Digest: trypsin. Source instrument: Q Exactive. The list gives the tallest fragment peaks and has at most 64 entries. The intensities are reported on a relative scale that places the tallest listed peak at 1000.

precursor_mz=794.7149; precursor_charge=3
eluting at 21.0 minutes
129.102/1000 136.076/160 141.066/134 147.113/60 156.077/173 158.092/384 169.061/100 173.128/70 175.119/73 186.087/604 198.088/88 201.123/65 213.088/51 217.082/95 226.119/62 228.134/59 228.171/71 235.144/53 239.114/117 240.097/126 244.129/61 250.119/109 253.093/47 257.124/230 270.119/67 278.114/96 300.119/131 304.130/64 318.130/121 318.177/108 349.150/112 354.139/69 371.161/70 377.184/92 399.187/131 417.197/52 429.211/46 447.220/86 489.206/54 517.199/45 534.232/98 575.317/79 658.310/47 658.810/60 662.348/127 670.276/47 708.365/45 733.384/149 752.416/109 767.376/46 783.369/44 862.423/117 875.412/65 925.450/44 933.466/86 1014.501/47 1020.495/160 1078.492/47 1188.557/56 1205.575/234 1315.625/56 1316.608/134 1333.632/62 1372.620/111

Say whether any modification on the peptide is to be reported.
Modifications to report: none.

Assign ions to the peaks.
129.10 is y1-H2O+; 186.09 is b2+; 158.09 is a2+; 1205.58 is y12+; 257.12 is b3+; 1020.50 is y10+; 136.08 is imm. Y; 733.38 is y7+; 1316.61 is y13-NH3+; 300.12 is internal SET-H2O; 662.35 is y6+; 240.10 is b3-NH3+; 318.13 is internal SET; 862.42 is y8+; 239.11 is b3-H2O+; 349.15 is internal ANY; 250.12 is internal NY-CO; 318.18 is y3+; 169.06 is b2-NH3+; 534.23 is b5+; 278.11 is internal NY; 217.08 is internal SE; 377.18 is internal NYV; 933.47 is y9+; 447.22 is y4+; 575.32 is y5+; 173.13 is internal TV-CO; 354.14 is b4-NH3+; 201.12 is internal TV; 875.41 is y17++; 1333.63 is y13+; 244.13 is y2-NH3+; 658.81 is y13-NH3++; 147.11 is y1+; 228.13 is internal VQ; 1188.56 is y12-NH3+; 1315.63 is y13-H2O+; 417.20 is internal VSET; 658.31 is y13-H2O++; 767.38 is y15++; 429.21 is y4-H2O+; 517.20 is b5-NH3+

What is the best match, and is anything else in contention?
* NAANYVSETVQGQSAEASKEGNK [0.90]

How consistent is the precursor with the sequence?
theoretical_mz=794.7104; error=+5.6 ppm.

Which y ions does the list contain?
y1, y3, y4, y5, y6, y7, y8, y9, y10, y12, y13, y15 and y17.

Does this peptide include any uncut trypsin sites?
1 altogether: after K19.